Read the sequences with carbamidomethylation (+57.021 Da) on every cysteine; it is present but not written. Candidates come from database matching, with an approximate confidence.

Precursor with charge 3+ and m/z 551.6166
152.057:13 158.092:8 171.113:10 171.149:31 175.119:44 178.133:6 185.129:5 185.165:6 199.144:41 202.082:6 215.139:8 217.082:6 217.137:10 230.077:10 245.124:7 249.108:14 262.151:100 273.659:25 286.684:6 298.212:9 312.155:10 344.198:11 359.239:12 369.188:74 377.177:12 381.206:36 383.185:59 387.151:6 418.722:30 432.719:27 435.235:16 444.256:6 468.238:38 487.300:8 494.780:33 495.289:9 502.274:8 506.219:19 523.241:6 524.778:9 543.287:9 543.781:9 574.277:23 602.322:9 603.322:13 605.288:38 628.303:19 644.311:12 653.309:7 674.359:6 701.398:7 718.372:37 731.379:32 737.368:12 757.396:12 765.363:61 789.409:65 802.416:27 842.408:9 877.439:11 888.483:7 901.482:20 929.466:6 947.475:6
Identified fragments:
175.119 → y1 +R
262.151 → y2 +S
377.177 → y3 +D
506.219 → y4 +E
605.288 → y5 +V
718.372 → y6 +L
789.409 → y7 +A
888.483 → y8 +V
628.303 → b5
765.363 → b6 +H
383.185 → b6^2
432.719 → b7^2 +V
468.238 → b8^2 +A
524.778 → b9^2 +L
158.092 → y1-17
245.124 → y2-17
215.139 → a2
737.368 → a6
171.113 → internal VA
185.129 → internal AL
Peptide candidates: {"LENRDHVALVEDSR": "99%"}
PTMs: none
Formula: C68H113N23O25
Calculated monoisotopic mass: 1651.8278 Da
Mass error: +0.1 ppm
Share of listed intensity explained: 47%
Bond coverage: 9 of 13
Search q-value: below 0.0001
Species: Ruegeria pomeroyi
Observed mass: 1651.828 Da
Probable second peptide in the scan: VVVAGATGNVGR/2 at m/z 550.31, with b2 199.144, b3 298.212, y5 502.274, y6 603.322, y7 674.359, y8 731.379, y9 802.416, y10 901.482

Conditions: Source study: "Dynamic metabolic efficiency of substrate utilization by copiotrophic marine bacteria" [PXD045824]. The study covers Alteromonas macleodii and Ruegeria pomeroyi DSS-3. Sample details: strain: DSS-3; material: cells; medium: glucose + acetate. Proteins were subjected to digestion with trypsin. Spectra from Orbitrap Fusion.